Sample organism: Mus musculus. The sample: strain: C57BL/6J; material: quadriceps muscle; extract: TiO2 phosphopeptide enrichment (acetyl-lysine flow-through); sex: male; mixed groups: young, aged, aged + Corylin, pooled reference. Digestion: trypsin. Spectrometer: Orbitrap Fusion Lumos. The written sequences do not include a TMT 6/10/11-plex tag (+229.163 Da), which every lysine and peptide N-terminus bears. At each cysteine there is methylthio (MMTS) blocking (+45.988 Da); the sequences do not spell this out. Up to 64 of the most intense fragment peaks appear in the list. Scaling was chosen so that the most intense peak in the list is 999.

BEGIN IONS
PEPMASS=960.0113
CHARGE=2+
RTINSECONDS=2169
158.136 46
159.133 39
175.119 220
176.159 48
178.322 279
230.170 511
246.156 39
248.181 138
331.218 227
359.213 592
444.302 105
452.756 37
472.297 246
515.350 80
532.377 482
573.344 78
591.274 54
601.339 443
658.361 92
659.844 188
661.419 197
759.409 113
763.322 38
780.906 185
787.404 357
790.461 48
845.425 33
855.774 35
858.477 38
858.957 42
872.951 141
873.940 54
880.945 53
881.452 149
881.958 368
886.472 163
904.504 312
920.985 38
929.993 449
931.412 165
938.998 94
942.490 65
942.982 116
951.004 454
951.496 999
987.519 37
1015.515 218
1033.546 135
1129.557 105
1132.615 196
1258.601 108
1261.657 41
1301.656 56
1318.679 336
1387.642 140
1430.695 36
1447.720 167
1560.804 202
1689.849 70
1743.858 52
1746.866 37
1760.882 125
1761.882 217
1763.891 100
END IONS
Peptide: ELEGEVENEQ[+0.9840]KR, 99%
Modifications: deamidation on Q10
Precursor mass error: +1.6 ppm
Intensity explained: 73%
Cleavages seen: 11 of 11
Observed mass: 1918.008 Da
Residues whose order the peaks leave open: none
Ion assignments: y1 = 175.119; whole tag = 230.170; a1 = 331.218; b1 = 359.213; a2 = 444.302; b2 = 472.297; y2-NH3 = 515.350; y2 = 532.377; a3 = 573.344; b3 = 601.339; b4 = 658.361; y9^2 = 659.844; y3 = 661.419; a5 = 759.409; y11^2 = 780.906; b5 = 787.404; y4 = 790.461; a6 = 858.477; b11^2 = 872.951; b6 = 886.472; y5 = 904.504; parent-H2O^2 = 951.004; parent-NH3^2 = 951.496; a7 = 987.519; b7 = 1015.515; y6 = 1033.546; b8 = 1129.557; y7 = 1132.615; b9 = 1258.601; y8 = 1261.657; y9-NH3 = 1301.656; y9 = 1318.679; b10 = 1387.642; y10-NH3 = 1430.695; y10 = 1447.720; y11 = 1560.804